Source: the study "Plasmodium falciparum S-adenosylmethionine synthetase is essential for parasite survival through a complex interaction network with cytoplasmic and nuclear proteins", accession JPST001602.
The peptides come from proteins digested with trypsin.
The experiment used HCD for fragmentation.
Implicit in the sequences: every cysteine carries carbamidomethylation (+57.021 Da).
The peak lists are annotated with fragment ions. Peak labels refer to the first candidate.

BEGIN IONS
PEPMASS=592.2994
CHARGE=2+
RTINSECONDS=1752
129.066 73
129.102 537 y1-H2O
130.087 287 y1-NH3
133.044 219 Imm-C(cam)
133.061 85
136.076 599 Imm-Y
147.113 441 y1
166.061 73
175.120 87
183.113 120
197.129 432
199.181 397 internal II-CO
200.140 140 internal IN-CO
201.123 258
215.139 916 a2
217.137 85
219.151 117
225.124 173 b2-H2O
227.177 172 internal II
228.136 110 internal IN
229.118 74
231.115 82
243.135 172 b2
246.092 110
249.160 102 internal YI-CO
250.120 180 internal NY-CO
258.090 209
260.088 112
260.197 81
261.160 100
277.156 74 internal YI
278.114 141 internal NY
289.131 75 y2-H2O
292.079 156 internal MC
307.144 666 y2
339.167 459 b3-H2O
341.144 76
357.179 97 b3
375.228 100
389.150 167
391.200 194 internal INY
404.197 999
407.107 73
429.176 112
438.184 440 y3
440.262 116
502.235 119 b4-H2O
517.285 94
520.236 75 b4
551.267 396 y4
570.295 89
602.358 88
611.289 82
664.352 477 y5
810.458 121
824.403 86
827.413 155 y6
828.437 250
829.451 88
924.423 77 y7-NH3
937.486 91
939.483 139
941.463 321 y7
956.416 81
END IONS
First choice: EINYIIMCK
P(correct): 99%
Runners-up: none in contention
Modified residues: only the fixed ones | Elemental formula: C52H86N12O15S2 | Monoisotopic mass: 1182.5777 Da | Precursor mass error: +5.5 ppm | Share of listed intensity explained: 63% | Cleavages seen: 7 of 8 | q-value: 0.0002 | Observed mass: 1182.584 Da